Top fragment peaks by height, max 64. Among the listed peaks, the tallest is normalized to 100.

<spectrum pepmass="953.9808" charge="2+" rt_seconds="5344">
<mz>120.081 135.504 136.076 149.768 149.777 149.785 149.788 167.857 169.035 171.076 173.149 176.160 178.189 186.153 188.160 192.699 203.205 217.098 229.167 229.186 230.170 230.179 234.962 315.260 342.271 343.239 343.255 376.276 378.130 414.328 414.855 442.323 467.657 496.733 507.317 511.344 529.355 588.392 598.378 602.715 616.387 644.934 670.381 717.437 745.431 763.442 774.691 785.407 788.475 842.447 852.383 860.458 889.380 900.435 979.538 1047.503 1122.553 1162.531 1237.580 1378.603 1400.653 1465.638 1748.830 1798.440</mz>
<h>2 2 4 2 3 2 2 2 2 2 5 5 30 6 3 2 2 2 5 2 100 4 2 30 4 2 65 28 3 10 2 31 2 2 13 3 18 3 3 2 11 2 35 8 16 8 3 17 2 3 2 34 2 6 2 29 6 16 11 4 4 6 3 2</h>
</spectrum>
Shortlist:
#1 [+229.1629]-LVSSEN[+0.9840]FDDYMK[+229.1629] [near certain]
Elemental formula: C79[13C]8H133N15[15N]2O28S; Theoretical neutral mass: 1905.9436 Da; Precursor mass error: +1.8 ppm; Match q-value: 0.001; Measured neutral mass: 1905.947 Da
Peak labels:
120.081  imm. F
136.076  imm. Y
230.170  whole tag
315.260  a_1
343.255  b_1
376.276  y_1
378.130  internal-N[+0.9840]FD
414.328  a_2
442.323  b_2
507.317  y_2
511.344  b_3-H2O
529.355  b_3
588.392  a_4
598.378  b_4-H2O
616.387  b_4
670.381  y_3
717.437  a_5
745.431  b_5
785.407  y_4
842.447  b_6-H2O
860.458  b_6
900.435  y_5
1047.503  y_6
1122.553  b_8
1162.531  y_7
1237.580  b_9
1378.603  y_9
1400.653  b_10
1465.638  y_10

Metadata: Material from Homo sapiens was analysed. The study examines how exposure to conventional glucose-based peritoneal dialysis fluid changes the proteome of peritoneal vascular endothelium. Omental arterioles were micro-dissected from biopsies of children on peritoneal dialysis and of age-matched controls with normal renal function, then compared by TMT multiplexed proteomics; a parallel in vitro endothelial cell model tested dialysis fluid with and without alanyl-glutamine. Enzyme used for proteolysis: trypsin. Setup: Q Exactive, HCD.